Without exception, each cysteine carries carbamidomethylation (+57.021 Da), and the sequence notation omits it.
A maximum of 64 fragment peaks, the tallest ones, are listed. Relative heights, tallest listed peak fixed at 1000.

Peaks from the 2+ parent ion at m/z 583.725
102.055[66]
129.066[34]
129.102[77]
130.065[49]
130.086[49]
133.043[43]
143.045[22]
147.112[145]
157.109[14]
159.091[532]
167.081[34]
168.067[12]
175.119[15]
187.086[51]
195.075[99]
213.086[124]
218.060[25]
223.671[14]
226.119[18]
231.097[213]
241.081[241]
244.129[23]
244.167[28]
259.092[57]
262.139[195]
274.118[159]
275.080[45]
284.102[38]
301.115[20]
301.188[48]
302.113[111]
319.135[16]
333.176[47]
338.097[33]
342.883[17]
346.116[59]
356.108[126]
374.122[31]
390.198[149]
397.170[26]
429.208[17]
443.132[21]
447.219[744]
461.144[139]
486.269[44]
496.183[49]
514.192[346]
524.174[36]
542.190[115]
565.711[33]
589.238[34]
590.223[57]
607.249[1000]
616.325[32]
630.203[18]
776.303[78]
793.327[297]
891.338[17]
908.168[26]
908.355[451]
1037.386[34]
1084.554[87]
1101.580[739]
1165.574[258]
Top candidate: EEDWCGGADK
Est. probability: 0.99
Runners-up: none close
Mods: only the fixed ones
Explained intensity: 68%
Cleavages seen: 8 of 9
Stretches of unproven order: none
Peak annotations: 102.055 -> a1, 129.066 -> int. GA, 129.102 -> y1-H2O, 130.086 -> y1-NH3, 133.043 -> imm. C(cam), 147.112 -> y1, 159.091 -> imm. W, 218.060 -> int. CG, 231.097 -> a2, 241.081 -> b2-H2O, 244.129 -> y2-H2O, 259.092 -> b2, 262.139 -> y2, 274.118 -> int. DW-CO, 275.080 -> int. CGG, 301.115 -> int. GGAD, 302.113 -> int. DW, 333.176 -> y3, 346.116 -> int. CGGA, 356.108 -> b3-H2O, 374.122 -> b3, 390.198 -> y4, 397.170 -> y7 2+, 429.208 -> y5-H2O, 447.219 -> y5, 542.190 -> b4-H2O, 589.238 -> y6-H2O, 590.223 -> y6-NH3, 607.249 -> y6, 776.303 -> y7-NH3, 793.327 -> y7, 908.355 -> y8

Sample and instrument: Proteolysis: trypsin. The data come from Orbitrap Fusion Lumos.